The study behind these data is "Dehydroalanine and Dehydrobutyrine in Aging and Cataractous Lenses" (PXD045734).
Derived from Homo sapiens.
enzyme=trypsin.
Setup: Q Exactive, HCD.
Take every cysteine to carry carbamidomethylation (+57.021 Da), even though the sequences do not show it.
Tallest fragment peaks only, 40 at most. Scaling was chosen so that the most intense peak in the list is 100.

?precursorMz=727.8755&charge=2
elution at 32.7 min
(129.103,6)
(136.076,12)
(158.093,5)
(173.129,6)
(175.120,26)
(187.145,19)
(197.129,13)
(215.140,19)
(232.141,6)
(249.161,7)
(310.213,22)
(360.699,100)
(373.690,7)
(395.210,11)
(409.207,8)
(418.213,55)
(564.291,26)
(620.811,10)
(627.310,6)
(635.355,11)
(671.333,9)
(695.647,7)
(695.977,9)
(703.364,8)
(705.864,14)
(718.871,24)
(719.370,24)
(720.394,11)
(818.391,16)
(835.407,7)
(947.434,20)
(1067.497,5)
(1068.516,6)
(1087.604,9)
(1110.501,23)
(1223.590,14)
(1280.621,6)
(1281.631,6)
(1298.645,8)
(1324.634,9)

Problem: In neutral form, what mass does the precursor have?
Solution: Result 1453.736 Da; calc: (m/z − 1.00728) × 2.

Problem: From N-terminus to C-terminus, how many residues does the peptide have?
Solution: 12 residues long.

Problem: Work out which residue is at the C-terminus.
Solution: R, that is, arginine.

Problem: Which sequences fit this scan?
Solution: ITLYEDRGFQGR [0.99]

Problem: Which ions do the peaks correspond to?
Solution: Imm-Y at 136.076, y1-NH3 at 158.093, y1 at 175.120, a2 at 187.145, b2-H2O at 197.129, b2 at 215.140, y2 at 232.141, b3-H2O at 310.213, y6 2+ at 360.699, y7-H2O 2+ at 409.207, y7 2+ at 418.213, y5 at 564.291, y10 2+ at 620.811, y11 2+ at 671.333, y6-NH3 at 703.364, prec-H2O 2+ at 718.871, prec-H2O 2+ isotope at 719.370, y6 at 720.394, y7-NH3 at 818.391, y8-NH3 at 947.434, y9-NH3 at 1110.501, b11 at 1280.621, b11 isotope at 1281.631, y11-NH3 at 1324.634

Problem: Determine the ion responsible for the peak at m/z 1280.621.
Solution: m/z 1280.621 = b11; the first 11 residues (ITLYEDRGFQG), charge 1+.

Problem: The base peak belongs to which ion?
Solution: m/z 360.699 is due to y6 2+, that is, the last 6 residues (RGFQGR), charge 2+.